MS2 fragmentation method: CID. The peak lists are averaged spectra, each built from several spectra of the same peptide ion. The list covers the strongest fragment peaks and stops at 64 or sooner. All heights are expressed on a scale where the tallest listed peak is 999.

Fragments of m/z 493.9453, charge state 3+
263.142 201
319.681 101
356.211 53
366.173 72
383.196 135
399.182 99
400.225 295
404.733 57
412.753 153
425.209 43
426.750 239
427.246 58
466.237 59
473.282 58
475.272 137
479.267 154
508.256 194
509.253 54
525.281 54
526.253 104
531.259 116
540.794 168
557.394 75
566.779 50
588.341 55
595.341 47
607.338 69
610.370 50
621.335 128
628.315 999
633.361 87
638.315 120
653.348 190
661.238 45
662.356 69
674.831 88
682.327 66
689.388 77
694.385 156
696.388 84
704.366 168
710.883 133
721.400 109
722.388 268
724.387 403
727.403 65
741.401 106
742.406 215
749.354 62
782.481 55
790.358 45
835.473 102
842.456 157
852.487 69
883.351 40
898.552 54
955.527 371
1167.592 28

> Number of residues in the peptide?
Residues: 12.

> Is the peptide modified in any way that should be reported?
No, there is none to report.

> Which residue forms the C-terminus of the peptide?
Arginine, symbol R.

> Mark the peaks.
y3 +PQR = 400.225 | y4 +M = 531.259 | y5 +P = 628.315 | y6 +L = 741.401 | y7 +T = 842.456 | y8 +L = 955.527 | y10 +PD = 1167.592 | y11++ +R = 662.356 | b4 = 525.281 | b4++ = 263.142 | b5++ +L = 319.681 | b7 +TL = 852.487 | b7++ = 426.750 | b8++ +P = 475.272 | b9++ +M = 540.794 | b11++ +PQ = 653.348 | y3-NH3 = 383.196 | y6-NH3 = 724.387 | b4-NH3 = 508.256 | b5-NH3 = 621.335 | b6-H2O = 721.400 | b6-NH3 = 722.388 | b7-NH3 = 835.473 | b7++ 13C = 427.246 | b4-NH3 13C = 509.253

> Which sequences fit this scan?
RRPDLTLPMPQR
How sure: 99%
Also possible: nothing close

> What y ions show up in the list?
y3, y4, y5, y6, y7, y8, y10 and y11.

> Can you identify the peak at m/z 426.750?
m/z 426.750 is assigned as b7++, that is, the first 7 residues (RRPDLTL), charge 2+.

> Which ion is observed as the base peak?
That peak, m/z 628.315, is y5: the last 5 residues (PMPQR), charge 1+.

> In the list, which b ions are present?
b4, b5, b7, b8, b9 and b11.